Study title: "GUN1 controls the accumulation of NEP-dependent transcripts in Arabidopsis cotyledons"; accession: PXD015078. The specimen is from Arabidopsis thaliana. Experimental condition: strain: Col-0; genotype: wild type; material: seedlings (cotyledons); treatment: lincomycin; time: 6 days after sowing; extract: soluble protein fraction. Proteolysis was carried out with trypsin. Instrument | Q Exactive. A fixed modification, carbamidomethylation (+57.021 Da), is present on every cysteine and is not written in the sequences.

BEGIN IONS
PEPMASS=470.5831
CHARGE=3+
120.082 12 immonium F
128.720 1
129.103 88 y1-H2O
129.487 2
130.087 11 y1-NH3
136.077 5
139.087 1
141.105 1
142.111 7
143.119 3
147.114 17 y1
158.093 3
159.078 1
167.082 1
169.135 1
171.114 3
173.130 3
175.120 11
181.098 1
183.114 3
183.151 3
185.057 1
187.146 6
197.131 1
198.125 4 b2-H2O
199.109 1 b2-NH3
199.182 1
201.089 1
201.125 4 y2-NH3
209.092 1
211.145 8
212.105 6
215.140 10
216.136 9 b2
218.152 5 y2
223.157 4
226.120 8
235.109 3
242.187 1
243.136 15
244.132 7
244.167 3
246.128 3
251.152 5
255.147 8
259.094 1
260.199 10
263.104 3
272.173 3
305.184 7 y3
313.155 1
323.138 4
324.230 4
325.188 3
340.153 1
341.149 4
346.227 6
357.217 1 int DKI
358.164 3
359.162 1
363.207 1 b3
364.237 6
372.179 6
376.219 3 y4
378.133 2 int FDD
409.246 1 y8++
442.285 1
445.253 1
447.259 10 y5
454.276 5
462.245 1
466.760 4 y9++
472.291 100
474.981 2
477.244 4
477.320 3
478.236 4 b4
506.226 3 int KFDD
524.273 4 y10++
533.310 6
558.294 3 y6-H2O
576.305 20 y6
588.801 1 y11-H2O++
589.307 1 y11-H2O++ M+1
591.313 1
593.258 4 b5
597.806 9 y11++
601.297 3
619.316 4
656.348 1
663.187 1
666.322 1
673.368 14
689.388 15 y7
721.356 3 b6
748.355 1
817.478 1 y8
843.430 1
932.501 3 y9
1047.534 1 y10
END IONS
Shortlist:
- SKFDDKIEAASAK: confident, 99%
Chemical formula: C61H100N16O22
Intensity explained: 42%
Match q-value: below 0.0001
Measured neutral mass: 1408.727 Da